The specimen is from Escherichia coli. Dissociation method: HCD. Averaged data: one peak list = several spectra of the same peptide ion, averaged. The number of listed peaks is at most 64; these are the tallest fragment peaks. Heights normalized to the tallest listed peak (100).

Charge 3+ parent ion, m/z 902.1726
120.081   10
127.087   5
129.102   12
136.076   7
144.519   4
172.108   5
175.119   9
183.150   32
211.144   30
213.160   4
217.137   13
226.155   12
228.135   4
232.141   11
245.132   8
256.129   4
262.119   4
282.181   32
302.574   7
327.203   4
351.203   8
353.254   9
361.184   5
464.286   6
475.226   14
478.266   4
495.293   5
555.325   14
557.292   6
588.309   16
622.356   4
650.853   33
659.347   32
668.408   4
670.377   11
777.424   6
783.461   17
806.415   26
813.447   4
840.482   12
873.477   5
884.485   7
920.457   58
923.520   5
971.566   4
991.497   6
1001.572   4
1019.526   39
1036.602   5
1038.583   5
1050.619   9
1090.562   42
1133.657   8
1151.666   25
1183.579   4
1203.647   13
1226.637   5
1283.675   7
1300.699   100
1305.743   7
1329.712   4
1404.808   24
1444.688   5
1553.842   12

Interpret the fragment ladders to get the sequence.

Precursor neutral mass is 2703.496 Da (m/z 902.1726, charge state 3+).

y ladder from the C-terminus, baseline water + proton = 19.018:
y1 175.119: +156.101 = R
y2 232.141: +57.022 = G
y3 361.184: +129.043 = E
y4 475.226: +114.042 = N
y5 588.309: +113.083 = L/I
y6 659.347: +71.038 = A
y7 806.415: +147.068 = F
y8 920.457: +114.042 = N
y9 1019.526: +99.069 = V
y10 1090.562: +71.036 = A
y11 1203.647: +113.085 = L/I
y12 1300.699: +97.052 = P
y ion 1553.842: +253.143 = possibly P + R
Interval from the last y ion to the full peptide (MH+): 1150.66 = an unassigned stretch

b series | from N-terminus | start H+ (1.007):
b ion 557.292: +556.285 = an unassigned stretch
b ion 670.377: +113.085 = L/I
b ion 783.461: +113.084 = L/I
b ion 840.482: +57.021 = G
b ion 1050.619: +210.137 = possibly L/I + P
b ion 1151.666: +101.047 = T
b ion 1305.743: +154.077 = possibly G + P
b ion 1404.808: +99.065 = V

Combined: <556.285>LLG<210.137>T<154.077>VPLAVNFALNEGR. These steps give only the mass of each gap. Any L could be I.

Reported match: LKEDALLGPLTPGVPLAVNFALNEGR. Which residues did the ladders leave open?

556.285 = LKEDA (calculated 556.286)
210.137 = PL (calculated 210.137)
154.077 = PG (calculated 154.074)
The whole peptide comes to 2703.496 Da, against 2703.496 measured.

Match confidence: very strong
Matched peaks: 1300.699 = y12 | 920.457 = y8 | 1090.562 = y10 | 1019.526 = y9 | 650.853 = y12++ | 183.150 = internal PL-CO | 659.347 = y6 | 282.181 = internal PLA | 211.144 = internal PL | 806.415 = y7 | 1151.666 = b11 | 1404.808 = b14 | 783.461 = b7 | 588.309 = y5 | 475.226 = y4 | 1203.647 = y11 | 840.482 = b8 | 1553.842 = y15 | 670.377 = b6 | 232.141 = y2 | 120.081 = imm. F | 1050.619 = b10 | 175.119 = y1 | 1133.657 = b11-H2O | 351.203 = internal PGVP | 1283.675 = y12-NH3 | 1305.743 = b13 | 884.485 = y17++ | 777.424 = y15++ | 557.292 = b5 | 464.286 = internal PGVPL | 495.293 = internal PLAVN | 361.184 = y3 | 262.119 = internal NF | 256.129 = internal TPG | 228.135 = internal LN